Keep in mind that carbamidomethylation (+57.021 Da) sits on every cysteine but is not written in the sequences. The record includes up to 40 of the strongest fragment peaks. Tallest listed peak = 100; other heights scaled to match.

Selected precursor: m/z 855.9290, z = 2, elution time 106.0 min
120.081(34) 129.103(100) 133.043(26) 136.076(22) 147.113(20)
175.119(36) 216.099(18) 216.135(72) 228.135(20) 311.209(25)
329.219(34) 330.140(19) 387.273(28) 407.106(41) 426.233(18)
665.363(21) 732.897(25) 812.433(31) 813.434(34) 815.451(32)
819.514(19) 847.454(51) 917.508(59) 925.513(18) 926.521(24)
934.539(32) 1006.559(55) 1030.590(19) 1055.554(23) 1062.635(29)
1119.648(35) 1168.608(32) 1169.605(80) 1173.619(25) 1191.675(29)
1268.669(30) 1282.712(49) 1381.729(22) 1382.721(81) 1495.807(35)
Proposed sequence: DMCLEKDTLGLFLR
Match probability: 0.99
Chemical formula: C74H123N19O23S2
Theoretical neutral mass: 1709.8481 Da
Precursor error: -2.7 ppm
Share of listed intensity explained: 24%
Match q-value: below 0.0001
Observed mass: 1709.843 Da
Order taken from the database: D1-M2, T8-L13
What each peak is:
120.081,imm F
133.043,imm C(cam)
175.119,y1
407.106,b3
732.897,y12++
819.514,y7
917.508,y8-NH3
934.539,y8
1062.635,y9
1191.675,y10

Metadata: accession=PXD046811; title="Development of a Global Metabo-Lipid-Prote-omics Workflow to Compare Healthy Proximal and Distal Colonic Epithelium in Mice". Biological source: Mus musculus. The proteins underwent trypsin digestion. Precursors were fragmented using HCD; instrument: Q Exactive HF-X.